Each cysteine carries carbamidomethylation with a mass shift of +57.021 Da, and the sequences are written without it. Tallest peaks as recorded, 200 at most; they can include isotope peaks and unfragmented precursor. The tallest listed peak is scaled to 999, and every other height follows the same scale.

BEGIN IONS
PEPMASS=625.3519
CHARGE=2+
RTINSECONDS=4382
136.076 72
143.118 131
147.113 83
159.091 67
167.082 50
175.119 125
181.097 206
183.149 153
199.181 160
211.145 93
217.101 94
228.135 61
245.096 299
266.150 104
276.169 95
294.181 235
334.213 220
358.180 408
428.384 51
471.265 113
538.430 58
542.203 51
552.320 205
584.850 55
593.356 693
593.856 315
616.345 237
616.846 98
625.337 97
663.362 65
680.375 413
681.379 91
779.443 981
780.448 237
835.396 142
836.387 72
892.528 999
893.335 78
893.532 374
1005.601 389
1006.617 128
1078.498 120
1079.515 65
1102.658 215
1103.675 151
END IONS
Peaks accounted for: y7 (892.528) | y6 (779.443) | precursor-CH4SO^2 (593.356) | y5 (680.375) | b3 (358.180) | y8 (1005.601) | y7+i (893.532) | precursor-CH4SO^2+i (593.856) | b2 (245.096) | precursor-H2O^2 (616.345) | y6+i (780.448) | b3-CH4SO (294.181) | y9 (1102.658) | b2-CH4SO (181.097) | y4 (552.320) | internal-PI-CO (183.149) | y1 (175.119) | b4 (471.265) | precursor-H2O^2+i (616.846) | a2 (217.101) | internal-PI (211.145) | y5+i (681.379) | immonium Y (136.076) | internal-VQ (228.135)
Call: M(+15.99)PIIVQTYIR
How sure: 99%
Molecular formula: C57H96N14O15S; Matched intensity: 78%; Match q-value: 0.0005; From protein: Polyprenyldihydroxybenzoate methyltransferase (RvY_11362-1, A0A1D1VPQ6); Location: 100-109; Taxon: Ramazzottius varieornatus; Order taken from the database: T7-I9

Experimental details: The study covers Ramazzottius varieornatus and Hypsibius exemplaris. Experimental condition: material: storage cells; treatment: starved 48 h. The sample was digested using trypsin. Fragmentation was carried out by HCD, with Orbitrap Exploris 480 as the instrument.